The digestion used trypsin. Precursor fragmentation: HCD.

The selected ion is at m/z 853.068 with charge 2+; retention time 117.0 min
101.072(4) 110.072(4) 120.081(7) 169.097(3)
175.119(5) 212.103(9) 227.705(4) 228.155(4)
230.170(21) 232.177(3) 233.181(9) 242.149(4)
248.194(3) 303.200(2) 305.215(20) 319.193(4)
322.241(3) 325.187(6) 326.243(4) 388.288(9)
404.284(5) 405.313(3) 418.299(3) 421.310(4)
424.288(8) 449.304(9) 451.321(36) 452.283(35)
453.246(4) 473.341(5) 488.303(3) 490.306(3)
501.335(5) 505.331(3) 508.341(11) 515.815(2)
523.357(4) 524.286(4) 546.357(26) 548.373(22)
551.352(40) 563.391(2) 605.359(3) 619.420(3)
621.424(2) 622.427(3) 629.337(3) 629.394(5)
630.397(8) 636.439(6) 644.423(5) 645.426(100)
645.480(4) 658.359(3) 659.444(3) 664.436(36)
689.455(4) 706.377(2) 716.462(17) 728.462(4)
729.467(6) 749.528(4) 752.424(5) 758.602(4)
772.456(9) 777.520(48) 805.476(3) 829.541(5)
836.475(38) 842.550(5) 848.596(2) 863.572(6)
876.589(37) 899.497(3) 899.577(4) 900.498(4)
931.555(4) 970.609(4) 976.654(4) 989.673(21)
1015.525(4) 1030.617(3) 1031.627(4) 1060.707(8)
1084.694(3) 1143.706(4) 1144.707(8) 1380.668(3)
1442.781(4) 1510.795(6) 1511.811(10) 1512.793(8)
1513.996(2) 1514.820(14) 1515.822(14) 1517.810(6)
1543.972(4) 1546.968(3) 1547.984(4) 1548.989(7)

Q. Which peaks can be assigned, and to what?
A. y3+ (645.426); b4+ (777.520); b2+ (551.352); b5+ (876.589); y1+ (451.321); b3+ (664.436); b1+ (452.283); y2+ (548.373); b6+ (989.673); whole tag (305.215); y4+ (716.462); b7+ (1060.707); a1+ (424.288); immonium F (120.081); a3+ (636.439); y5+ (829.541); a2+ (523.357); internal-VIL (326.243); a4+ (749.528); internal-AP (169.097); a5+ (848.596)

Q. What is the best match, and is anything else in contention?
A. (tmtpro)-FVILVLAPPK(tmtpro) (99%)

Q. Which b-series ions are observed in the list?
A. b1, b2, b3, b4, b5, b6 and b7.

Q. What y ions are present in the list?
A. y1, y2, y3, y4 and y5.